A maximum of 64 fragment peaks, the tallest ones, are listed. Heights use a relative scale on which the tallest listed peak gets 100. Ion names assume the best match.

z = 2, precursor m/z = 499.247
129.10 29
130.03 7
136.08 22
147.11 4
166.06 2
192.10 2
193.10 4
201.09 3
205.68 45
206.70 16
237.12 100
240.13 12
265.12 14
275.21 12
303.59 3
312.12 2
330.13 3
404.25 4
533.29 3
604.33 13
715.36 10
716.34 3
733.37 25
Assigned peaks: 147.11 -> y1 +K | 275.21 -> y2 +K | 404.25 -> y3 +E | 533.29 -> y4 +E | 604.33 -> y5 +A | 733.37 -> y6 +E | 265.12 -> b2 +TY | 129.10 -> y1-H2O | 715.36 -> y6-H2O | 716.34 -> y6-NH3 | 237.12 -> a2 | 201.09 -> int EA | 312.12 -> int EAE-H2O | 330.13 -> int EAE | 136.08 -> immonium Y
Candidate: TYEAEEKK
Match confidence: confident
PTMs: none; Chemical formula: C43H68N10O17; Intensity explained: 73%; Bonds covered: 6 of 7; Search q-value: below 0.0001; Protein: DNA-directed RNA polymerase subunit beta (PF1564, Q8U0M3); Location: 754-761; Species: Pyrococcus furiosus; Observed mass: 996.479 Da

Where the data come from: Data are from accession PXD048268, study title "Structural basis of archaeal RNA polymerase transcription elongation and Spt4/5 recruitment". Origin (species): Pyrococcus furiosus. Cleavage enzyme: trypsin. Mass spectrometer used: Q Exactive HF.